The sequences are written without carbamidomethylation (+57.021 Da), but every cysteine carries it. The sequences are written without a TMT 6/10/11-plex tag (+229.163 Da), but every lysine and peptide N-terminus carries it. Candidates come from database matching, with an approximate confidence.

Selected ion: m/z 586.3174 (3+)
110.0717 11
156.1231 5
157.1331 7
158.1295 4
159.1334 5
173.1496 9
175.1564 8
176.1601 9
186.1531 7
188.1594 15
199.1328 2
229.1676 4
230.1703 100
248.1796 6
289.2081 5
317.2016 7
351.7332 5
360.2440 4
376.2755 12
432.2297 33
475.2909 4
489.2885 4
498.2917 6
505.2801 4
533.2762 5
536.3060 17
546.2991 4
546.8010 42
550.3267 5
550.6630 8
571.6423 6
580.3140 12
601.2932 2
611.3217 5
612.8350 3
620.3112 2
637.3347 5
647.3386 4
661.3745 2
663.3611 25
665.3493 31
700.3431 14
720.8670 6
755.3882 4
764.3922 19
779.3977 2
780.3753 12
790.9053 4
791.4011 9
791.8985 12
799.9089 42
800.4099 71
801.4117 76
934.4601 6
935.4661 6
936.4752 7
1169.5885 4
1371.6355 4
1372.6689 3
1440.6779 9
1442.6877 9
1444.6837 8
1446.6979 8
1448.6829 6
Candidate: SDTSKDECK, probability 99%
Elemental formula: C64[13C]12H128N15[15N]3O26S
Error: +1.3 ppm
Protein match: Serotransferrin (TF, A0ABI7XZV6)
Protein positions: 356-364
Organism: Felis catus
Observed mass: 1755.930 Da
Fragment assignments:
110.0717 11 unassigned
156.1231 5 unassigned
157.1331 7 unassigned
158.1295 4 unassigned
159.1334 5 unassigned
173.1496 9 unassigned
175.1564 8 unassigned
176.1601 9 unassigned
186.1531 7 unassigned
188.1594 15 unassigned
199.1328 2 unassigned
229.1676 4 unassigned
230.1703 100 cleaved tag
248.1796 6 unassigned
289.2081 5 a_1
317.2016 7 b_1
351.7332 5 unassigned
360.2440 4 unassigned
376.2755 12 y_1
432.2297 33 b_2
475.2909 4 unassigned
489.2885 4 b_5^2
498.2917 6 unassigned
505.2801 4 a_3
533.2762 5 b_3
536.3060 17 y_2
546.2991 4 unassigned
546.8010 42 b_6^2
550.3267 5 unassigned
550.6630 8 unassigned
571.6423 6 unassigned
580.3140 12 prec-18^3
601.2932 2 unassigned
611.3217 5 b_7^2
612.8350 3 y_6^2
620.3112 2 b_4
637.3347 5 unassigned
647.3386 4 y_3-18
661.3745 2 internal DTSK
663.3611 25 y_7^2
665.3493 31 y_3
700.3431 14 unassigned
720.8670 6 y_8^2
755.3882 4 unassigned
764.3922 19 unassigned
779.3977 2 unassigned
780.3753 12 y_4
790.9053 4 unassigned
791.4011 9 unassigned
791.8985 12 unassigned
799.9089 42 unassigned
800.4099 71 unassigned
801.4117 76 unassigned
934.4601 6 unassigned
935.4661 6 unassigned
936.4752 7 unassigned
1169.5885 4 unassigned
1371.6355 4 unassigned
1372.6689 3 unassigned
1440.6779 9 unassigned
1442.6877 9 unassigned
1444.6837 8 unassigned
1446.6979 8 unassigned
1448.6829 6 unassigned

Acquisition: The sample under study is from Felis catus. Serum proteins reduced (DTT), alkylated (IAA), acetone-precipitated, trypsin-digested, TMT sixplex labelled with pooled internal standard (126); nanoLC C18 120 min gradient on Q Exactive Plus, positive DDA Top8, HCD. Experimental condition: material: serum. Proteolysis was carried out with trypsin.